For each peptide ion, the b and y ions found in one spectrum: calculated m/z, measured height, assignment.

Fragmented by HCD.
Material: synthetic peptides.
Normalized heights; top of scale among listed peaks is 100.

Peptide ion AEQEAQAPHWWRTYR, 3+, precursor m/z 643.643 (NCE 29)
175.119   6 (y1)
201.087   27 (b2)
329.146   17 (b3)
391.209   2 (y5²⁺)
458.188   10 (b4)
484.248   6 (y6²⁺)
529.225   5 (b5)
601.304   57 (y8²⁺)
636.823   58 (y9²⁺)
700.852   66 (y10²⁺)
736.371   100 (y11²⁺)
800.892   98 (y12²⁺)
864.921   90 (y13²⁺)
929.443   5 (y14²⁺)

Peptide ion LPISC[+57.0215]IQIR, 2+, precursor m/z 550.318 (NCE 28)
175.119   16 (y1)
211.144   35 (b2)
324.228   6 (b3)
416.262   7 (y3)
445.250   6 (y7²⁺)
493.776   100 (y8²⁺)
689.376   13 (y5)
776.408   57 (y6)
889.492   30 (y7)
986.545   16 (y8)

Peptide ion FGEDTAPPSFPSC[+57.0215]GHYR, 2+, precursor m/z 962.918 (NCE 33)
175.119   4 (y1)
205.097   5 (b2)
334.140   7 (b3)
338.182   2 (y2)
449.167   11 (b4)
512.227   1 (y8²⁺)
550.214   1 (b5)
604.269   14 (y10²⁺)
621.251   5 (b6)
652.796   88 (y11²⁺)
692.293   1 (y5)
779.325   2 (y6)
876.378   36 (y7)
1023.447   11 (y8)
1110.479   10 (y9)
1207.531   26 (y10)
1304.584   100 (y11)
1375.621   8 (y12)

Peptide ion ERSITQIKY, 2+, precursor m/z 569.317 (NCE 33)
182.081   6 (y1)
286.151   3 (b2)
294.161   2 (b5²⁺)
310.176   37 (y2)
358.190   3 (b6²⁺)
373.183   2 (b3)
414.732   1 (b7²⁺)
423.260   4 (y3)
478.780   2 (b8²⁺)
486.267   9 (b4)
504.795   3 (y8²⁺)
587.315   17 (b5)
652.366   2 (y5)
715.373   100 (b6)
828.457   70 (b7)
852.483   1 (y7)
956.552   5 (b8)

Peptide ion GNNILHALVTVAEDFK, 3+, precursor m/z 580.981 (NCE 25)
147.113   2 (y1)
172.072   14 (b2)
286.115   11 (b3)
294.181   21 (y2)
305.148   2 (y5²⁺)
325.174   1 (b6²⁺)
354.682   11 (y6²⁺)
360.693   2 (b7²⁺)
399.199   7 (b4)
405.206   17 (y7²⁺)
409.208   4 (y3)
417.235   10 (b8²⁺)
454.740   5 (y8²⁺)
466.769   10 (b9²⁺)
511.282   1 (y9²⁺)
512.283   1 (b5)
517.293   13 (b10²⁺)
538.251   19 (y4)
546.800   1 (y10²⁺)
566.827   4 (b11²⁺)
602.346   1 (b12²⁺)
609.288   100 (y5)
615.330   11 (y11²⁺)
649.342   4 (b6)
671.872   30 (y12²⁺)
708.356   46 (y6)
720.379   9 (b7)
724.381   1 (b14²⁺)
728.414   11 (y13²⁺)
785.435   32 (y14²⁺)
809.404   81 (y7)
833.463   29 (b8)
908.472   24 (y8)
932.531   22 (b9)
1021.556   3 (y9)
1033.579   8 (b10)
1092.594   5 (y10)
1132.647   1 (b11)
1229.652   1 (y11)
1342.737   1 (y12)

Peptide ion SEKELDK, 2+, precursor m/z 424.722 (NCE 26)
147.113   64 (y1)
217.082   33 (b2)
262.140   14 (y2)
316.684   32 (y5²⁺)
375.224   13 (y3)
474.219   12 (b4)
504.266   36 (y4)
587.304   8 (b5)
632.361   100 (y5)
702.330   35 (b6)

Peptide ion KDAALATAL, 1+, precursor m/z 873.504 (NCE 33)
244.129   72 (b2)
315.166   62 (b3)
386.203   60 (b4)
499.287   100 (b5)
570.325   93 (b6)
671.372   44 (b7)
742.409   50 (b8)

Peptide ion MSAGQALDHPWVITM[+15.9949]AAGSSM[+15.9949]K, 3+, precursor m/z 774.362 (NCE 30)
147.113   33 (y1)
219.080   100 (b2)
290.117   28 (b3)
294.148   35 (y2)
347.138   14 (b4)
381.180   34 (y3)
468.212   16 (y4)
475.197   19 (b5)
525.234   81 (y5)
596.271   64 (y6)
667.308   86 (y7)
705.841   12 (y13²⁺)
814.343   40 (y8)
831.884   11 (y15²⁺)
888.426   36 (y16²⁺)
911.404   35 (b9)
915.391   72 (y9)
923.945   66 (y17²⁺)
1016.485   72 (y19²⁺)
1028.475   41 (y10)
1052.004   65 (y20²⁺)
1095.520   82 (y21²⁺)
1293.604   43 (b12)
1410.676   46 (y13)

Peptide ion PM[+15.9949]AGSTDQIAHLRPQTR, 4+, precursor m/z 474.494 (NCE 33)
175.119   6 (y1)
245.095   15 (b2)
303.179   9 (y7³⁺)
316.133   4 (b3)
326.858   5 (y8³⁺)
329.193   2 (y5²⁺)
364.553   2 (y9³⁺)
373.154   8 (b4)
385.735   15 (y6²⁺)
407.239   1 (y10³⁺)
454.265   32 (y7²⁺)
460.186   7 (b5)
489.783   100 (y8²⁺)
501.278   11 (y4)
508.274   1 (y13³⁺)
527.281   2 (y14³⁺)
546.325   47 (y9²⁺)
561.234   3 (b6)
610.355   28 (y10²⁺)
667.868   15 (y11²⁺)
676.261   11 (b7)
718.392   6 (y12²⁺)
761.908   6 (y13²⁺)
790.419   12 (y14²⁺)
804.319   7 (b8)
825.937   4 (y15²⁺)